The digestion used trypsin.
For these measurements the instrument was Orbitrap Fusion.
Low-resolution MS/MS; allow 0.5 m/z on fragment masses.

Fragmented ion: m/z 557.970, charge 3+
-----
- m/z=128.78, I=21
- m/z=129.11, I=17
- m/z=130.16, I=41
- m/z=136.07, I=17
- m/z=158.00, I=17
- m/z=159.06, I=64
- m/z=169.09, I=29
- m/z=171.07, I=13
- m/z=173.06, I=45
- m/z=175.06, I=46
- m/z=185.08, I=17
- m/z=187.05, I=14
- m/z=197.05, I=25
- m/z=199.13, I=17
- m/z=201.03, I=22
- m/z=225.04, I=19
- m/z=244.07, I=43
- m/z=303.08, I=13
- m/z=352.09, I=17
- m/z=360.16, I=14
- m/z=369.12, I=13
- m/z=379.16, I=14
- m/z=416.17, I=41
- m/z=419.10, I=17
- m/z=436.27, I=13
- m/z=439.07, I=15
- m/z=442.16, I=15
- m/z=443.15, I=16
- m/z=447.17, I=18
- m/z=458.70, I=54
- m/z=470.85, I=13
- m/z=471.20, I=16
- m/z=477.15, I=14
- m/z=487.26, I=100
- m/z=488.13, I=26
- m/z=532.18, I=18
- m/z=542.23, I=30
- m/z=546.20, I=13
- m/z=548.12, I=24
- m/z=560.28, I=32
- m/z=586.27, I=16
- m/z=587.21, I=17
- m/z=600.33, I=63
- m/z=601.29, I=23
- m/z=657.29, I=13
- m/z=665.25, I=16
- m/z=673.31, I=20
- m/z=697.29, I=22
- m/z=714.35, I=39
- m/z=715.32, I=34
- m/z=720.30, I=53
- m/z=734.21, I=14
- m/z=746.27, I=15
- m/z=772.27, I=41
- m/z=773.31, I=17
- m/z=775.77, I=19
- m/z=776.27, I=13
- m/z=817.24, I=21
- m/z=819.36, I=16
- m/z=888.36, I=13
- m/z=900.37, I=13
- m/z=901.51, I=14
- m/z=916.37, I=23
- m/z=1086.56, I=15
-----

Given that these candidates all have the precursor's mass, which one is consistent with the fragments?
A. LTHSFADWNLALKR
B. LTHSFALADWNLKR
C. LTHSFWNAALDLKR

(A)
Matches among the b and y ions: 14 for A, 8 for B and 10 for C.

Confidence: almost certain
Ion assignments: 487.26 (y4), 159.06 (immonium W), 600.33 (y5), 175.06 (y1), 244.07 (y4(2+)), 772.27 (b7), 416.17 (y3), 714.35 (y6), 488.13 (y4 M+1), 197.05 (b2-H2O), 601.29 (y5 M+1), 352.09 (b3), 773.31 (b7 M+1), 158.00 (y1-NH3), 586.27 (b5), 439.07 (b4), 1086.56 (y9), 187.05 (a2), 900.37 (y7), 470.85 (b8-H2O(2+)), 303.08 (y2), 657.29 (b6)